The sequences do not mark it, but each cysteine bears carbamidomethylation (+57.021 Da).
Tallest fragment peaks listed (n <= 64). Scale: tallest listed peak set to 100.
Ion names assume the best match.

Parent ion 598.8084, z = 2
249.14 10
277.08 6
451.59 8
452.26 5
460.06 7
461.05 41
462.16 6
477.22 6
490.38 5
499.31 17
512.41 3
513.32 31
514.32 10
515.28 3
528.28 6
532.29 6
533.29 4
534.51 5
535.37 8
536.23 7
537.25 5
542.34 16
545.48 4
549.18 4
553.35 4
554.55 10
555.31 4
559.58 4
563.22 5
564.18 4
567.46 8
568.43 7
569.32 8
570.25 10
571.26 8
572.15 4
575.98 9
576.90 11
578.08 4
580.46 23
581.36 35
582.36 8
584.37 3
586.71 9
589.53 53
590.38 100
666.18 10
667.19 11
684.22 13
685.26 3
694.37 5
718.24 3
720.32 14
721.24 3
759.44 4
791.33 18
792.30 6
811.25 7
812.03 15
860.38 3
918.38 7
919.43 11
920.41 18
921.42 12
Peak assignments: 461.05 [y5], 720.32 [y7], 791.33 [y8], 920.41 [y9], 542.34 [y10 2+], 277.08 [b2], 477.22 [b4], 921.42 [b9], 718.24 [b6-H2O], 249.14 [a2], 589.53 [p-H2O 2+], 462.16 [y5 13C], 721.24 [y7 13C], 792.30 [y8 13C]
What it could be:
1. LYEAMKGAGTR (confidence 0.99)
Mods: none | Calculated mass: 1195.6019 Da | Precursor mass error: +0.3 ppm | Backbone bonds with an ion: 6 of 10 | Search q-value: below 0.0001 | Taxon: Mus musculus | Observed mass: 1195.602 Da

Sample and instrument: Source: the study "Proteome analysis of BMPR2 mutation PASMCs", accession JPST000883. Sample organism: Mus musculus. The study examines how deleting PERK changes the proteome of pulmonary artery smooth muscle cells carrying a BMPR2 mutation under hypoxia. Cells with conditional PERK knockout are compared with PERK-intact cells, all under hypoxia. Sample conditions: material: pulmonary artery smooth muscle cells; genotype: BMPR2 mutant, PERK conditional knockout; treatment: hypoxia. Peptides were produced with trypsin as the protease. These spectra were measured on Orbitrap Fusion ETD. Fragment masses are of low resolution, good to about 0.5 m/z.